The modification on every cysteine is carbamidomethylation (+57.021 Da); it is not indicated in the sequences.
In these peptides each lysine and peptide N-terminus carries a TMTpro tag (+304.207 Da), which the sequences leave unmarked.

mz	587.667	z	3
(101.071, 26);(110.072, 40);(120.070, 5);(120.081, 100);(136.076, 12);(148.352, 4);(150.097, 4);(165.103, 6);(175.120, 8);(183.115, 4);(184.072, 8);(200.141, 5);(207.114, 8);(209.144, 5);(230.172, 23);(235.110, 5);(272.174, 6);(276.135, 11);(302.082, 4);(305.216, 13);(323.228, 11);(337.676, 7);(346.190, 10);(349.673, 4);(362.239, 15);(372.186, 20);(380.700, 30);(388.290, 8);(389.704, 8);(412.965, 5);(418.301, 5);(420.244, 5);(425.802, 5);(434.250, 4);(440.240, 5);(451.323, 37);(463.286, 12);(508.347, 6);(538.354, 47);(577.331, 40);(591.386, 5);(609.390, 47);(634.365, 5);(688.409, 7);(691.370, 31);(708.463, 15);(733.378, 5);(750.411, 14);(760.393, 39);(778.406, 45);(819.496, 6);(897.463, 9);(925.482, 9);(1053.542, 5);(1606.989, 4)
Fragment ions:
mz,ion
451.32,y1+
538.35,y2+
609.39,y3+
708.46,y4+
362.24,b1+
463.29,b2+
577.33,b3+
691.37,b4+
778.41,b5+
925.48,b6+
1053.54,b7+
591.39,y3-H2O+
819.50,y5-NH3+
760.39,b5-H2O+
750.41,a5+
207.11,int. SF-CO
235.11,int. SF
276.14,int. FQ
101.07,imm. Q
120.08,imm. F
305.22,cleaved tag
Peptide call: GTNNSFQVASK
How sure: very strong
Theoretical neutral mass: 1759.9714 Da
Matched intensity: 64%
Backbone bonds with an ion: 10 of 10
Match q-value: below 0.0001

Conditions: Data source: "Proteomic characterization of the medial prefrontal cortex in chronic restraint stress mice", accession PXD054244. The material is from Mus musculus. Cleavage enzyme: trypsin. Instrument | Orbitrap Fusion Lumos.